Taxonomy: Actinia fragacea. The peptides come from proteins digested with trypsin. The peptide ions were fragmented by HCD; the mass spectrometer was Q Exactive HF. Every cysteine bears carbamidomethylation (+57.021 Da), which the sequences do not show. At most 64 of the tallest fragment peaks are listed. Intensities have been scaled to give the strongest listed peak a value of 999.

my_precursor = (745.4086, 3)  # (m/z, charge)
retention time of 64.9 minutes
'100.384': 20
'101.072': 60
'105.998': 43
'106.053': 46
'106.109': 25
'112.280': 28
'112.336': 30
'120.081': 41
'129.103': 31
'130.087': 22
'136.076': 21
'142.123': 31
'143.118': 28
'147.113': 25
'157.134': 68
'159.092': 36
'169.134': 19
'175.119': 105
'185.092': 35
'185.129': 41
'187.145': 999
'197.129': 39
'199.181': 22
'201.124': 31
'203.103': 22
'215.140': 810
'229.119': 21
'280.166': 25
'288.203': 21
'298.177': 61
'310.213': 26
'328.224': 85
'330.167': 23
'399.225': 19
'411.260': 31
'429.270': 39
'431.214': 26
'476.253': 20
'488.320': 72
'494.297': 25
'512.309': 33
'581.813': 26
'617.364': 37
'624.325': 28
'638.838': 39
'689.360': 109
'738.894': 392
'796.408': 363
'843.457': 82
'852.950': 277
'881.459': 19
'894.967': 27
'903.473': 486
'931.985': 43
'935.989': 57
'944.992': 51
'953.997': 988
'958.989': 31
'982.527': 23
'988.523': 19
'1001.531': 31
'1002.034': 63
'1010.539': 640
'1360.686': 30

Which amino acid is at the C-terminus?
Arginine, i.e. R.

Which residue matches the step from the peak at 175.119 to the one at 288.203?
The spacing comes out at 113.084. That corresponds to leucine or isoleucine (L/I), residue mass 113.084.

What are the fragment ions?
[(136.076, "imm. Y"), (175.119, "y1"), (185.092, "int TT-H2O"), (187.145, "a2"), (197.129, "b2-H2O"), (201.124, "int VT"), (203.103, "int TT"), (215.140, "b2"), (229.119, "int LD"), (288.203, "y2"), (310.213, "b3-H2O"), (328.224, "b3"), (330.167, "int TLD"), (411.260, "b4-H2O"), (429.270, "b4"), (431.214, "int TTLD"), (488.320, "y4"), (512.309, "b5-H2O"), (581.813, "y9++"), (617.364, "y5"), (638.838, "y10++"), (689.360, "y11++"), (738.894, "y12++"), (796.408, "y13++"), (843.457, "y7"), (852.950, "y14++"), (894.967, "y15-NH3++"), (903.473, "y15++"), (944.992, "y16-H2O++"), (953.997, "y16++"), (982.527, "y8-NH3"), (1001.531, "y17-H2O++"), (1002.034, "y17-NH3++"), (1010.539, "y17++"), (1360.686, "y11-NH3")]

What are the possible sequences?
TLITTLDVTNYRPEEISLR
Probability: 0.99

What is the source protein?
Heat shock protein homolog (LOC116303828, A0A6P8ISI5, Actinia tenebrosa), residues 6 to 24.

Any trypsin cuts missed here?
None were missed.